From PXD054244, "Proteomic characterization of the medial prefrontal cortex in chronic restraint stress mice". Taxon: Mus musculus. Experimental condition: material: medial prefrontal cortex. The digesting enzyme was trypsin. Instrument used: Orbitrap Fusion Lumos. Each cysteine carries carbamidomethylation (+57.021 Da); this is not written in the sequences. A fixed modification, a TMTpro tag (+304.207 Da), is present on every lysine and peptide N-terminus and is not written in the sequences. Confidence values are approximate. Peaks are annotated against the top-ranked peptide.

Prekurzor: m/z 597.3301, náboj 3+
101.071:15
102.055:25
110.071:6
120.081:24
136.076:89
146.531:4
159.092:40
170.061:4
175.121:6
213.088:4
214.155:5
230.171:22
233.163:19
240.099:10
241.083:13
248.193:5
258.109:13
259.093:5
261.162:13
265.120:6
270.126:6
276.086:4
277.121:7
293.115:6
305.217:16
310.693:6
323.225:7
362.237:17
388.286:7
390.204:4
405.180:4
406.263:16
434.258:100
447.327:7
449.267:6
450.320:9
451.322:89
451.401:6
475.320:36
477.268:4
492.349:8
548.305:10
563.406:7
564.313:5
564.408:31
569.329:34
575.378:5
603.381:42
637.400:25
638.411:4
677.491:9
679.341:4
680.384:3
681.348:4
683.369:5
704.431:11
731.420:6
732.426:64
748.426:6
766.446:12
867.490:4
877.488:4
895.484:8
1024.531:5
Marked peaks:
ion	m/z
y(1) +K	451.322
y(2) +W	637.400
y(3) +E	766.446
b(1) +G	362.237
b(2) +L	475.320
b(3) +Q	603.381
b(4) +E	732.426
b(5) +Y	895.484
b(6) +E	1024.531
y(2)-NH3(2+)	310.693
y(3)-H2O	748.426
b(5)-H2O	877.488
a(2)	447.327
a(3)	575.378
a(4)	704.431
a(5)	867.490
int. QE-H2O	240.099
int. EE-H2O	241.083
int. QE	258.109
int. EE	259.093
int. EY-CO	265.120
int. EY	293.115
immonium Q	101.071
immonium E	102.055
immonium Y	136.076
immonium W	159.092
tag ion	305.217
Putative peptide: GLQEYEEWK
Confidence in the match: very strong, 99%
Modified residues: only the fixed ones; Molecular formula: C70[13C]14H126N14[15N]4O24; Theoretical neutral mass: 1788.9543 Da; Precursor mass error: +7.9 ppm; Intensity explained: 58%; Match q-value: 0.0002; Protein match: Nitric oxide synthase 1 (Nos1, Q9Z0J4); Residues: 1131-1139; Taxon: Mus musculus; Order taken from the database: none